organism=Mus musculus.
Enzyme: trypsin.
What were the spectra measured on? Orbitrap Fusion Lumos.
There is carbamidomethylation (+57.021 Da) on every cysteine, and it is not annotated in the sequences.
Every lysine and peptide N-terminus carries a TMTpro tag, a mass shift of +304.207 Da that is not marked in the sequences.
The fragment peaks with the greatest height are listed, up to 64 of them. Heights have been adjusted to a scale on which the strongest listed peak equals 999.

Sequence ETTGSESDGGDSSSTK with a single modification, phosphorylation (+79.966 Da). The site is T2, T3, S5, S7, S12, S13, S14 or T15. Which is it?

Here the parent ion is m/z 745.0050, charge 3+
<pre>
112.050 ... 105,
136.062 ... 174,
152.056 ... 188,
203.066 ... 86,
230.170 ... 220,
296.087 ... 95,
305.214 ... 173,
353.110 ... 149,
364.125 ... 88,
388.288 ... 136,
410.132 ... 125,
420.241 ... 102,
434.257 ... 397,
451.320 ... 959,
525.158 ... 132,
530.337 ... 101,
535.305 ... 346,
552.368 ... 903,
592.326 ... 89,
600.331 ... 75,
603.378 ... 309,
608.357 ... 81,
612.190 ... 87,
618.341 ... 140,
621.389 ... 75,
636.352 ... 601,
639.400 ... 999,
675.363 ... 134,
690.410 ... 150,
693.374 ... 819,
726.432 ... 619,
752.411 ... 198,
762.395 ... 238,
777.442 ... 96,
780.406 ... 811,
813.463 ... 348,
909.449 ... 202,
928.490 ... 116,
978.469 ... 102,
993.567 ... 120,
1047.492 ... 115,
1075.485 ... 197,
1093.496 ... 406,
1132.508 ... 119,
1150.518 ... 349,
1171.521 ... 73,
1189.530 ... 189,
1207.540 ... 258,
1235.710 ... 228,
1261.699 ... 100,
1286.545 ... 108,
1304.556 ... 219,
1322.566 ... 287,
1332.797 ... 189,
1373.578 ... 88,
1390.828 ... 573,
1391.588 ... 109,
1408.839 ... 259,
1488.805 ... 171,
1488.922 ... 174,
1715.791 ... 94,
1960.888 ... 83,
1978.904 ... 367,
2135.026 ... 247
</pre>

ion(s): b5 at 780.406 and b6 at 909.449 | fits: S7 | does not fit: S5. ion(s): b3 at 636.352, b4 at 693.374 and b5 at 780.406 | fits: S7 | does not fit: T3. Checked against b3 at 636.352, b4 at 693.374 and b5 at 780.406: S7 fits, no fit for T2. Localized to S7: ETTGSES[Phospho]DGGDSSSTK.

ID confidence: secure, 99%
Fragment annotation:
mz,ion
203.066,internal-DS
305.214,intact tag
434.257,b1
451.320,y1
535.305,b2
552.368,y2
608.357,a3
618.341,b3-H2O
621.389,y3-H2O
636.352,b3
639.400,y3
675.363,b4-H2O
693.374,b4
726.432,y4
752.411,a5
762.395,b5-H2O
780.406,b5
813.463,y5
909.449,b6
928.490,y6
978.469,b7-H3PO4
1093.496,b8-H3PO4
1150.518,b9-H3PO4
1207.540,b10-H3PO4
1322.566,b11-H3PO4